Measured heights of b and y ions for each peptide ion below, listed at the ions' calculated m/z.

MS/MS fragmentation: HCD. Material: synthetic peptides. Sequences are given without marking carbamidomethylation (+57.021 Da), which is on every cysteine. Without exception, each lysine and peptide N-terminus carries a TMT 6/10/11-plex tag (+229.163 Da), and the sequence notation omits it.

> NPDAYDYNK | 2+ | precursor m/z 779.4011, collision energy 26
344.213 100 b1
376.276 12 y1
490.319 6 y2
556.293 70 b3
607.798 8 y8 2+
627.330 8 b4
653.382 73 y3
768.409 15 y4
790.393 11 b5
905.420 61 b6
931.472 11 y5
1002.509 57 y6
1117.536 3 y7
1182.526 7 b8
1214.589 92 y8

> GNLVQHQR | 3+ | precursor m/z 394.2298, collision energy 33
175.119 23 y1
220.622 9 y3 2+
287.192 2 b1
303.178 15 y2
334.185 3 y5 2+
401.235 82 b2
440.236 38 y3
514.319 100 b3
568.295 62 y4
613.387 20 b4
667.363 11 y5
741.446 6 b5

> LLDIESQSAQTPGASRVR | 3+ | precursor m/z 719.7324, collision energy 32
175.119 35 y1
274.187 6 y2
343.254 26 b1
371.720 51 y7 2+
422.243 13 y8 2+
456.338 14 b2
486.273 12 y9 2+
521.791 10 y10 2+
565.307 9 y11 2+
571.365 74 b3
629.337 7 y12 2+
645.379 7 y6
672.853 63 y13 2+
684.449 35 b4
737.374 8 y14 2+
742.432 63 y7
793.916 100 y15 2+
813.492 55 b5
843.480 11 y8
851.429 13 y16 2+
900.524 15 b6
907.971 28 y17 2+
942.505 12 b16 2+
971.538 6 y9
992.039 18 b17 2+
1028.583 12 b7
1042.575 6 y10
1115.615 10 b8
1129.607 4 y11
1186.652 10 b9
1415.758 3 b11

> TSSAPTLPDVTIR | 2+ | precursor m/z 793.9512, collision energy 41
175.119 76 y1
288.203 13 y2
331.218 32 b1
389.251 12 y3
418.250 27 b2
488.319 100 y4
505.282 51 b3
576.319 52 b4
603.346 2 y5
673.372 4 b5
700.399 13 y6
774.419 26 b6
813.483 4 y7
887.504 12 b7
914.531 2 y8
1011.583 14 y9
1082.620 4 y10
1099.583 6 b9
1169.652 4 y11
1256.684 5 y12

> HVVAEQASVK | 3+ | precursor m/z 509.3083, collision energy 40
184.118 2 b1 2+
233.652 10 b2 2+
238.176 2 y2 2+
283.187 28 b3 2+
318.705 27 b4 2+
367.229 68 b1
376.276 100 y1
383.226 16 b5 2+
447.256 7 b6 2+
466.298 85 b2
475.344 35 y2
482.774 4 b7 2+
562.376 66 y3
565.366 56 b3
633.413 40 y4
636.403 39 b4
761.472 4 y5
765.446 31 b5
893.504 3 b6

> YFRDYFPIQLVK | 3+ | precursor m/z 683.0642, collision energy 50
348.705 20 b3 2+
376.276 100 y1
393.234 72 b1
406.219 87 b4 2+
475.344 48 y2
487.750 13 b5 2+
540.302 37 b2
561.284 17 b6 2+
588.428 27 y3
609.811 22 b7 2+
666.353 3 b8 2+
696.403 10 b3
716.487 8 y4
811.430 32 b4
974.493 12 b5
1121.562 10 b6
1218.615 3 b7

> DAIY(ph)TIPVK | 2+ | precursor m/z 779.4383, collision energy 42
345.197 59 b1
376.276 52 y1
416.234 54 b2
475.344 8 y2
529.318 32 b3
572.397 100 y3
685.481 9 y4
772.348 26 b4
786.529 6 y5
873.396 19 b5
986.480 8 b6
1029.558 2 y6

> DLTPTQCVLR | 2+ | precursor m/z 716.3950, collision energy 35
175.119 62 y1
288.203 8 y2
345.197 100 b1
387.271 6 y3
437.234 2 y7 2+
458.281 42 b2
547.302 6 y4
559.329 78 b3
675.361 5 y5
757.429 15 b5
776.408 4 y6
873.461 43 y7
885.488 15 b6
974.509 13 y8
1045.519 9 b7
1087.593 26 y9
1144.587 4 b8
1257.671 5 b9

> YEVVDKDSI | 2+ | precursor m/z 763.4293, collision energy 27
393.234 10 b1
522.276 14 b2
596.853 9 b6 2+
621.345 9 b3
654.366 100 b7 2+
691.419 33 y4
697.882 16 b8 2+
720.413 7 b4
806.446 7 y5
835.440 32 b5
905.514 7 y6
1004.583 8 y7
1133.625 7 y8

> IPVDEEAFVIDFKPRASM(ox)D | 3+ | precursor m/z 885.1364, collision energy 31
343.254 100 b1
525.284 2 y7 2+
539.375 4 b3
598.818 45 y8 2+
654.402 15 b4
656.332 3 y9 2+
692.303 13 y6
712.874 4 y10 2+
762.408 3 y11 2+
783.445 8 b5
835.942 3 y12 2+
871.461 5 y13 2+
912.488 7 b6
935.982 2 y14 2+
981.553 15 b13 2+
983.525 16 b7
1000.503 9 y15 2+
1049.561 3 y7
1058.017 2 y16 2+
1130.593 9 b8
1156.078 47 y18 2+
1196.630 5 y8
1229.661 5 b9
1311.656 6 y9
1342.746 1 b10
1424.740 4 y10
1457.773 11 b11
1523.809 2 y11

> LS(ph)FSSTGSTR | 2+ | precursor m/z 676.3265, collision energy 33
175.119 79 y1
276.167 12 y2
343.254 100 b1
363.199 8 y3
420.220 23 y4
510.253 20 b2
521.268 16 y5
608.300 28 y6
657.321 4 b3
695.332 35 y7
744.353 3 b4
842.400 76 y8
989.454 2 b7
1009.399 6 y9

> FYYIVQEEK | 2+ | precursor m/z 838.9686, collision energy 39
376.276 57 y1
377.239 100 b1
505.318 37 y2
540.302 88 b2
634.361 29 y3
703.365 93 b3
762.419 30 y4
816.449 53 b4
861.488 34 y5
915.518 23 b5
974.572 15 y6
1043.576 8 b6
1137.635 13 y7
1172.619 5 b7
1300.699 9 y8